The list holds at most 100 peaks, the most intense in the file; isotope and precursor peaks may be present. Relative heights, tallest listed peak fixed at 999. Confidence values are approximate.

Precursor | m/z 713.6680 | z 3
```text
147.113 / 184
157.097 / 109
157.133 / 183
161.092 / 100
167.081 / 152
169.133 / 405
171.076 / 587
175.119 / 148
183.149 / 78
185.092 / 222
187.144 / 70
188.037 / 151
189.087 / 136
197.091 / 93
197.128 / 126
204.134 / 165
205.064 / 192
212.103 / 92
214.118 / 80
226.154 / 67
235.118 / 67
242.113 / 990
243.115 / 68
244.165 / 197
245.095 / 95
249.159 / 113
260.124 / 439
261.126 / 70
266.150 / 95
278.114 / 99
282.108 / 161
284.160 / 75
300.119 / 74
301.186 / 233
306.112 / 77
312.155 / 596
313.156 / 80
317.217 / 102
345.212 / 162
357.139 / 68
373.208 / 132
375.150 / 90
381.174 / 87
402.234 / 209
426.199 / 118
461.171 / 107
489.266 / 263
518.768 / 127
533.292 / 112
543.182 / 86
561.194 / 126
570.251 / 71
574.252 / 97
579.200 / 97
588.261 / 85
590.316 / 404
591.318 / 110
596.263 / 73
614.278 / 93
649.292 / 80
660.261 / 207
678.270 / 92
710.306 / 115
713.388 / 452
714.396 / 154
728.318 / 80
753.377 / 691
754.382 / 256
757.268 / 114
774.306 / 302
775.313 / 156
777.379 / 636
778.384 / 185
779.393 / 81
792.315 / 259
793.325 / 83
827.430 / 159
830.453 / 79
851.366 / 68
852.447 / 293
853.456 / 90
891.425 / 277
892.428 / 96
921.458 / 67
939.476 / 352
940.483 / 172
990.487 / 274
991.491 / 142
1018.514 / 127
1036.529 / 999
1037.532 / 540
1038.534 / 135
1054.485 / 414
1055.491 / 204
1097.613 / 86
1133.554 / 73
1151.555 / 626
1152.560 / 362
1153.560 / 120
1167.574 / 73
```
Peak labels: y1 147.113; b2 205.064; y2-H2O 226.154; b3-CH4SO 242.113; b3-CH4SO M+1 243.115; y2 244.165; a3 278.114; int(DPS-H2O) 282.108; y3-NH3 284.160; int(DPS) 300.119; y3 301.186; b3 306.112; int(PVD) 312.155; int(PVD) M+1 313.156; int(TGTD) 375.150; y4 402.234; int(DVNP) 426.199; y5 489.266; y10++ 518.768; b6-H2O 561.194; y6 590.316; y6 M+1 591.318; b7-CH4SO 614.278; b7-H2O 660.261; b7 678.270; b8-CH4SO 728.318; y7 753.377; y7 M+1 754.382; b8-H2O 774.306; b8-H2O M+1 775.313; b8 792.315; b8 M+1 793.325; y8 852.447; y8 M+1 853.456; y9-H2O 921.458; y9 939.476; y9 M+1 940.483; y10-H2O 1018.514; y10 1036.529; y10 M+1 1037.532; y10 M+2 1038.534; y11-H2O 1133.554; y11 1151.555; y11 M+1 1152.560; y11 M+2 1153.560
First choice: GM[Oxidation]TGTDVNPVDPSVYTSTGPK (prob. 0.99)
Elemental formula: C90H143N23O35S | Protein: Protein HBT1 (HBT1, Q07653) | Protein positions: 314-334 | Protein's organism: Saccharomyces cerevisiae | Observed mass: 2137.982 Da
Another precursor seems to contribute: STAIYNPM[Oxidation]SEIGK [z=2] - b2 189.087; y2 204.134; b3 260.124; y3 317.217; b4 373.208; y5 533.292; y7 777.379; y8 891.425; y9 1054.485; y10 1167.574

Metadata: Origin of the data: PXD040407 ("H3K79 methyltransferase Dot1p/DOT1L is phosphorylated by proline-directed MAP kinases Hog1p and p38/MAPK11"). Sampled organism(s): Saccharomyces cerevisiae. Sample conditions: material: purified Dot1p protein (gel band). Enzymatic digestion was performed using trypsin. The instrument in this experiment was Q Exactive HF.